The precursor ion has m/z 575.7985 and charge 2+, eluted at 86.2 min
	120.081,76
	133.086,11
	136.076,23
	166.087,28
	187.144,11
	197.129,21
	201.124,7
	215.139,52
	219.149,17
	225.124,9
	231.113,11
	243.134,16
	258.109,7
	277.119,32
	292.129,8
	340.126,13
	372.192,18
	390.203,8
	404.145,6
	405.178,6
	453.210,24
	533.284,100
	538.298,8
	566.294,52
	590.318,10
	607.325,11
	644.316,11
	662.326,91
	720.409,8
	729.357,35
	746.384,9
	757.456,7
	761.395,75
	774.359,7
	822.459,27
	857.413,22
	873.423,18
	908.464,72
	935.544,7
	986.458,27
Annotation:
y4	533.28
y5	662.33
y6	761.40
y7	908.46
b2	243.13
b3	390.20
y5-H2O	644.32
b2-H2O	225.12
b3-H2O	372.19
a2	215.14
imm F	120.08
Proposed sequence: ELFVEPFNR (secure)
Molecular formula: C54H79N13O15 | Precursor error: +0.5 ppm | Explained intensity: 53% | Bonds covered: 4 of 8 | Taxon: Homo sapiens
Likely co-fragmented peptide: SHDLLYQEF (2+), giving y1 166.09, b3 340.13, b4 453.21, b5 566.29, b6 729.36, b7 857.41, b8 986.46

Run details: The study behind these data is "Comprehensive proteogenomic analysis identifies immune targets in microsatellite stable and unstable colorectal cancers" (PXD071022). The sample is from Homo sapiens. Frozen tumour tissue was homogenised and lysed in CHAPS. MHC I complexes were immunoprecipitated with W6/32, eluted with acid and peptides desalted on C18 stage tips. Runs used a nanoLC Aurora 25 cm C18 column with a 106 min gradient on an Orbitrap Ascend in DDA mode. Conditions of this sample: material: primary tumor tissue (colon); clinical group: colorectal adenocarcinoma; extract: HLA class I peptides (W6/32 immunoprecipitation). Sample preparation did not include digestion with a protease. The instrument in this experiment was Orbitrap Ascend.